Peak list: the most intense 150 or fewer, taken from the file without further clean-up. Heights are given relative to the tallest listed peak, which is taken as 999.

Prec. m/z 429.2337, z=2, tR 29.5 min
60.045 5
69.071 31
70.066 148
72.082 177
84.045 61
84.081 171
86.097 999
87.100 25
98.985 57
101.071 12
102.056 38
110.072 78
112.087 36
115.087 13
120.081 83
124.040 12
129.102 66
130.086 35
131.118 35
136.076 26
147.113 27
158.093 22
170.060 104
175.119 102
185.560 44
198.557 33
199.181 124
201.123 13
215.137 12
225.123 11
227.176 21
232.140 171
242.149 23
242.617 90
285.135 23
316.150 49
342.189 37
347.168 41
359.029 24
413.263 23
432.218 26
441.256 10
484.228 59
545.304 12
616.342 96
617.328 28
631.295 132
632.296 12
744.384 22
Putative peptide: IIFHDGR
Confidence in the match: secure
Modified residues: none
Precursor error: -3.1 ppm
Explained intensity: 60%
Bonds covered: 6 of 6
Stretches of unproven order: none
Peak identities:
m/z 86.097: immonium L/I
m/z 87.100: immonium L/I 13C
m/z 110.072: immonium H
m/z 112.087: immonium R-NH3
m/z 120.081: immonium F
m/z 158.093: y1-NH3
m/z 175.119: y1
m/z 199.181: a2
m/z 227.176: b2
m/z 232.140: y2
m/z 242.617: y4^2
m/z 285.135: internal FH
m/z 316.150: y5^2
m/z 347.168: y3
m/z 484.228: y4
m/z 631.295: y5
m/z 632.296: y5 13C
m/z 744.384: y6

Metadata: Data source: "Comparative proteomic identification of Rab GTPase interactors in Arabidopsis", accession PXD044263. The sample analysed here came from Arabidopsis thaliana. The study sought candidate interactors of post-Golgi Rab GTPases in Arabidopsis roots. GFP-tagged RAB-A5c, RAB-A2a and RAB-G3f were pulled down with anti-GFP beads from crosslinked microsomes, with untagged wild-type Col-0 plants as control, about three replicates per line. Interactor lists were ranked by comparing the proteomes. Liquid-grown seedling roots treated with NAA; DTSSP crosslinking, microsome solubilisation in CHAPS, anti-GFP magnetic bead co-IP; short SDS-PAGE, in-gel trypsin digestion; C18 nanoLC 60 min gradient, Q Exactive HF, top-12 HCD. Recorded for this sample: strain: Col-0; material: roots; treatment: naphthyl acetic acid; dose: 5 µM; time: 3 days after treatment (17 days growth); medium: 0.3x Murashige and Skoog, 1% sucrose, liquid; extract: anti-GFP co-immunoprecipitation of crosslinked microsomes. Proteins were cut into peptides with trypsin.